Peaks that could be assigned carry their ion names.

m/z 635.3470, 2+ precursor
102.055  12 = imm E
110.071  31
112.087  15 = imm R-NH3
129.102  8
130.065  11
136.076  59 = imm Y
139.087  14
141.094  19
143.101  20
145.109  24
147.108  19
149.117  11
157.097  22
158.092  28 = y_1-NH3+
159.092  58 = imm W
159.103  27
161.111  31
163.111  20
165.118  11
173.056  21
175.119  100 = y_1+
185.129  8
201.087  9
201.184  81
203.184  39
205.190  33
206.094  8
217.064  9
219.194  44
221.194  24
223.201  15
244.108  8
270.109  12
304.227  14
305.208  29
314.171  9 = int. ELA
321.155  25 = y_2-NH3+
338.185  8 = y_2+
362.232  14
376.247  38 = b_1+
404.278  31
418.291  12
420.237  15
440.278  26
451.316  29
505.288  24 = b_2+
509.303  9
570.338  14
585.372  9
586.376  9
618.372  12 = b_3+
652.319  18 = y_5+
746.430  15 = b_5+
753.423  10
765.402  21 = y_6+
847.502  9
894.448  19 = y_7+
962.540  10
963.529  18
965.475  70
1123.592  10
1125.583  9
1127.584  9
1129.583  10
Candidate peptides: {"(+304.21)-AELAGWYR": 0.99}
Mods: an iTRAQ 8-plex tag on the N-terminus | Calculated mass: 1268.6820 Da | Precursor error: -2.0 ppm | Bonds covered: 6 of 7 | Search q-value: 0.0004 | Observed mass: 1268.679 Da | Order not fixed by the main ion series: A4-G5

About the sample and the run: organism=Phaeodactylum tricornutum. Recorded for this sample: material: cells. Digestion enzyme: trypsin. Analysis was carried out on LTQ Orbitrap Velos.